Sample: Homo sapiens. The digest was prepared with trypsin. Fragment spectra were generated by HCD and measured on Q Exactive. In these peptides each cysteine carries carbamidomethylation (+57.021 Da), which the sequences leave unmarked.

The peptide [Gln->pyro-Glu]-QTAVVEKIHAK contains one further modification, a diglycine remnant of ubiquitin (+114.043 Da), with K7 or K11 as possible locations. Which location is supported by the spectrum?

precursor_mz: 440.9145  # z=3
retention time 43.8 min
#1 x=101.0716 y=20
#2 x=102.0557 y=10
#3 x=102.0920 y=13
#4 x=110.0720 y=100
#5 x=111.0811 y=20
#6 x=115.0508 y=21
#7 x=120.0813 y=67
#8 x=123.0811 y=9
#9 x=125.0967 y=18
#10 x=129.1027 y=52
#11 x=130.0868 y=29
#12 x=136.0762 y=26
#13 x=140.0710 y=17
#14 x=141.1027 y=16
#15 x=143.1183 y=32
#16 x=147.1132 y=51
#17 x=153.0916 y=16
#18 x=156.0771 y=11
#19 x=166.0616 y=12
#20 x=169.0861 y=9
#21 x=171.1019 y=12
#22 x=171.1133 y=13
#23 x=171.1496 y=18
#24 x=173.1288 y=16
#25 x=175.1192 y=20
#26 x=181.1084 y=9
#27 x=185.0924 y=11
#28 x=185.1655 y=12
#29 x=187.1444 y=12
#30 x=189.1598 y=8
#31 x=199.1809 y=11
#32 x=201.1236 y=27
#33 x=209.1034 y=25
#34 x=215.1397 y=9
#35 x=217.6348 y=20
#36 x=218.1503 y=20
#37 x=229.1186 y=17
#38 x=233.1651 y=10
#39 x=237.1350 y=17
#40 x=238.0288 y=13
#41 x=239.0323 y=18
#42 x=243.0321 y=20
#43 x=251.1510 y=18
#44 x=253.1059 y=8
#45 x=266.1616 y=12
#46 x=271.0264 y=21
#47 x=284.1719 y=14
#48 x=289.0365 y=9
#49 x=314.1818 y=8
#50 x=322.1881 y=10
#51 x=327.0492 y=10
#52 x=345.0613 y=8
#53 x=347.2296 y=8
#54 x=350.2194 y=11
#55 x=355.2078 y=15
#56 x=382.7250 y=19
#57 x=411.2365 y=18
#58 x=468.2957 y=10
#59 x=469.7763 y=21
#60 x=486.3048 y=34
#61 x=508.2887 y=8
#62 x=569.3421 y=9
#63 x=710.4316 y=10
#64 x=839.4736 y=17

K7 bears the modification, and the peptide is [Gln->pyro-Glu]-QTAVVEK[GG]IHAK. y1 at 147.1132, y2 at 218.1503 and y3 at 355.2078 can be matched with the modification on K7, but not with it on K11.

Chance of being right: 99%
Fragment ions: 147.11 is y1 | 218.15 is y2 | 355.21 is y3 | 468.30 is y4 | 710.43 is y5 | 839.47 is y6 | 469.78 is y7²⁺ | 129.10 is y1-H2O | 130.09 is y1-NH3 | 201.12 is y2-NH3 | 411.24 is y6-H2O²⁺ | 185.09 is a2 | 322.19 is int. IHA | 101.07 is immonium Q | 102.06 is immonium E | 110.07 is immonium H